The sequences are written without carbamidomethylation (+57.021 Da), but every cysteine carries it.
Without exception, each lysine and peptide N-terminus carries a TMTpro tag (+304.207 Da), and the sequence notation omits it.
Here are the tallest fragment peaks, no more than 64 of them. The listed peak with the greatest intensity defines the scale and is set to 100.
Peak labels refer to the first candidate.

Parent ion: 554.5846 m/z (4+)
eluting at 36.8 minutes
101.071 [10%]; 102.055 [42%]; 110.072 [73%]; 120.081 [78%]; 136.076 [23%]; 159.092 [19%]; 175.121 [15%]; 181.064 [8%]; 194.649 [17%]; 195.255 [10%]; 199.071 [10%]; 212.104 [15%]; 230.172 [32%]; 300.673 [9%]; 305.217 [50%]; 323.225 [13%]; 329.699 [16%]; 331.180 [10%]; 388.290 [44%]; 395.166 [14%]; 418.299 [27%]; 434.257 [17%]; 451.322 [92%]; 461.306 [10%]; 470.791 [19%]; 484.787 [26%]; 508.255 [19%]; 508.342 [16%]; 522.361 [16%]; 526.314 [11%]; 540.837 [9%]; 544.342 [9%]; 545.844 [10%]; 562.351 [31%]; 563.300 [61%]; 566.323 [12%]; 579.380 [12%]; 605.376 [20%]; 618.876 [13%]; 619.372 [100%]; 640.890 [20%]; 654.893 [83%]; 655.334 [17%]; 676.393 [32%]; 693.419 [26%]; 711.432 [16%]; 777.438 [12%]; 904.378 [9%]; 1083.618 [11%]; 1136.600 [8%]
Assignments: y1 +K 451.322; y2 +Q 579.380; y3 +N 693.419; b1 +E 434.257; b2 +E 563.300; b3 +I 676.393; b5 2+ +KE 619.372; b6 2+ +A 654.893; b7 2+ +L 711.432; y2-NH3 562.351; y4-NH3 777.438; b4-H2O 2+ 545.844; immonium Q 101.071; immonium E 102.055; whole tag 305.217
Putative IDs:
1. EEIKEALTNQK (99%)
Elemental formula: C79[13C]21H170N18[15N]6O30
Intensity explained: 47%
Cleavages seen: 9 of 10
From protein: MAP/microtubule affinity-regulating kinase 4 (Mark4, Q8CIP4)
Location: 346-356

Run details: Sample organism: Mus musculus. Sample conditions: material: medial prefrontal cortex. Proteins were digested with trypsin. Instrument of acquisition: Orbitrap Fusion Lumos.